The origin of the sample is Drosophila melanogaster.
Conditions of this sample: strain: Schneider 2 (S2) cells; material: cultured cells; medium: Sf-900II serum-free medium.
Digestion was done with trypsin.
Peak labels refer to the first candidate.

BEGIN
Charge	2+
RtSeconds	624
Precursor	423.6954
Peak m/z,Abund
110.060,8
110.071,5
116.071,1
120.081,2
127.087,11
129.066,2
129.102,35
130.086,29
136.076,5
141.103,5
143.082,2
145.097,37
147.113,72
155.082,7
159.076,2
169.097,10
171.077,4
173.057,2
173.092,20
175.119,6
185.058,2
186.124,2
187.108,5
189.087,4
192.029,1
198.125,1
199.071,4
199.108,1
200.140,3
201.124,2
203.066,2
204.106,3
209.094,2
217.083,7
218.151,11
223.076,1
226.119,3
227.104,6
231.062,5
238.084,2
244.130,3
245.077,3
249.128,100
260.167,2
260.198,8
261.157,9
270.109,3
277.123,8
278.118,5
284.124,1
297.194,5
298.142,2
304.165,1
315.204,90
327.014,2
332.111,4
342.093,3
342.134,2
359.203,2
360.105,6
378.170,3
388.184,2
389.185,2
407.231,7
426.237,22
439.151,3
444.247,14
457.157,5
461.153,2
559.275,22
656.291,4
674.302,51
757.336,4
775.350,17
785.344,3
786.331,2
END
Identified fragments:
mz,ion
147.11,y1 +K
218.15,y2 +A
315.20,y3 +P
444.25,y4 +E
559.28,y5 +D
674.30,y6 +D
775.35,y7 +T
173.09,b2 +AT
129.10,y1-H2O
130.09,y1-NH3
200.14,y2-H2O
201.12,y2-NH3
297.19,y3-H2O
426.24,y4-H2O
656.29,y6-H2O
757.34,y7-H2O
155.08,b2-H2O
270.11,b3-H2O
145.10,a2
141.10,internal PA-CO
169.10,internal PA
189.09,internal TD-CO
199.07,internal TD-H2O
199.11,internal EP-CO
203.07,internal DD-CO
209.09,internal EP-H2O
217.08,internal TD
227.10,internal EP
231.06,internal DD
245.08,internal DE
298.14,internal EPA
332.11,internal TDD
342.09,internal DDE-H2O
360.11,internal DDE
457.16,internal DDEP
461.15,internal TDDE
Possible sequences: {"ATDDEPAK": "99%"}
Modified residues: none
Intensity explained: 69%
Protein: Large ribosomal subunit protein uL22 (RpL17, Q9W3W8)
Location: 160-167
Protein's organism: Drosophila melanogaster
Measured neutral mass: 845.376 Da